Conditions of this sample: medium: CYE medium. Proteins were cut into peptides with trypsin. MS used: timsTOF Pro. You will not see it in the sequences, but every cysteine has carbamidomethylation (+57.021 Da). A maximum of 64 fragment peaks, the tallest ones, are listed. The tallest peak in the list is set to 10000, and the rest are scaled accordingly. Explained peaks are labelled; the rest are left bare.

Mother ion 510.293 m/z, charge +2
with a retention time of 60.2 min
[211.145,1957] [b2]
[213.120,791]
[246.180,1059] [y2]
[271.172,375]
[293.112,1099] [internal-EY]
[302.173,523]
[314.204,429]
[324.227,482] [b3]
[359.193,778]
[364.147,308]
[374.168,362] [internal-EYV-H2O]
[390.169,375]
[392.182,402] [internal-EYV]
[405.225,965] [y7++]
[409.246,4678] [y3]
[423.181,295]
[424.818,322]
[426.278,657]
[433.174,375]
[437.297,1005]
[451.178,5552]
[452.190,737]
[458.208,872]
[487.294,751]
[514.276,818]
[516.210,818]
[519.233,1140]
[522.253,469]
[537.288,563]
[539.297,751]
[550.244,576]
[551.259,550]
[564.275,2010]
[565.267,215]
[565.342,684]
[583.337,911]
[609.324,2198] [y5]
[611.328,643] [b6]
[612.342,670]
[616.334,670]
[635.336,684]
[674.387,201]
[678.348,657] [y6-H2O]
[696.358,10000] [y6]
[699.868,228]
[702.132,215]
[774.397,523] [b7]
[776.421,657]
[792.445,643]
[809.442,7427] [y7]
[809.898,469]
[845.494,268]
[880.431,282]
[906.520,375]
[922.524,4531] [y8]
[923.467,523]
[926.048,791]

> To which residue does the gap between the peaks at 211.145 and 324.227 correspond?
The separation is 113.082, consistent with leucine or isoleucine (L/I) at residue mass 113.084.

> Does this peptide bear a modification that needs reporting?
The answer is no.

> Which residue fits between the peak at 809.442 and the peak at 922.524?
Observed difference: 113.082. Matching residue: leucine or isoleucine (L/I). Residue mass: 113.084.

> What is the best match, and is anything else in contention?
PLISAEYVK (confidence 0.99)

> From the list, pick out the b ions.
b2, b3, b6 and b7.

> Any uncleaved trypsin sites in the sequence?
Missed sites: 0.

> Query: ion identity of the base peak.
mz=696.358; ion=y6; description=the last 6 residues (SAEYVK), charge 1+